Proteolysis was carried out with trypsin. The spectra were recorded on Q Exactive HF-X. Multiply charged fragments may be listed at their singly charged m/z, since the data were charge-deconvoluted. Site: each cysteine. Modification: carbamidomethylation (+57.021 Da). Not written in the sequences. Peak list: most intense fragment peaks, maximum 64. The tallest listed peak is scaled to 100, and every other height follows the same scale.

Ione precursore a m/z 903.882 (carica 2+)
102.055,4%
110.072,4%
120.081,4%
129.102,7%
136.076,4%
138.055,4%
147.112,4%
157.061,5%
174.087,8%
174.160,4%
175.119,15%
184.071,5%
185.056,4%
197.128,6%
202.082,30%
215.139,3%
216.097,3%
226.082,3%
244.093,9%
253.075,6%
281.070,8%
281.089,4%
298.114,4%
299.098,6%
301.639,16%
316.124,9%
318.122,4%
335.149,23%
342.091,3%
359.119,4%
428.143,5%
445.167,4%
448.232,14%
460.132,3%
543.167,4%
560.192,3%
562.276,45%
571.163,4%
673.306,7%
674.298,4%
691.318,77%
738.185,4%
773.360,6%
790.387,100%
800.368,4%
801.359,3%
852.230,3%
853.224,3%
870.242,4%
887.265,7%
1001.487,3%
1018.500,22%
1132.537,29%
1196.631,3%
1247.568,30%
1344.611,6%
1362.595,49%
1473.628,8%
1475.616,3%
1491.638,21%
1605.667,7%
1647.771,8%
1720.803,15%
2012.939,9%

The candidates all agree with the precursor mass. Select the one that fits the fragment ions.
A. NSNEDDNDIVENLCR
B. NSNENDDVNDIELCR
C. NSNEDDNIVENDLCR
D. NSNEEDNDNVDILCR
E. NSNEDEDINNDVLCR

NSNEDDNDIVENLCR (A). b and y ions matched in the spectrum: 16 for A, 10 for B, 13 for C, 9 for D and 11 for E.

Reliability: 99%
Peak labels: E immonium at 102.055, a(2) at 174.087, y(1) at 175.119, b(2)-18 at 184.071, b(2)-17 at 185.056, b(2) at 202.082, internal-NE-28 at 216.097, internal-NE-18 at 226.082, internal-NE at 244.093, b(3)-18 at 298.114, b(3)-17 at 299.098, b(3) at 316.124, y(2)-17 at 318.122, y(2) at 335.149, internal-NED at 359.119, b(4)-17 at 428.143, b(4) at 445.167, y(3) at 448.232, internal-DDND at 460.132, b(5)-17 at 543.167, b(5) at 560.192, y(4) at 562.276, y(5)-18 at 673.306, y(5)-17 at 674.298, y(5) at 691.318, y(6)-17 at 773.360, y(6) at 790.387, b(8)-17 at 887.265, y(8) at 1018.500, y(9) at 1132.537, y(10) at 1247.568, y(11) at 1362.595, y(12)-18 at 1473.628, y(12) at 1491.638, y(13) at 1605.667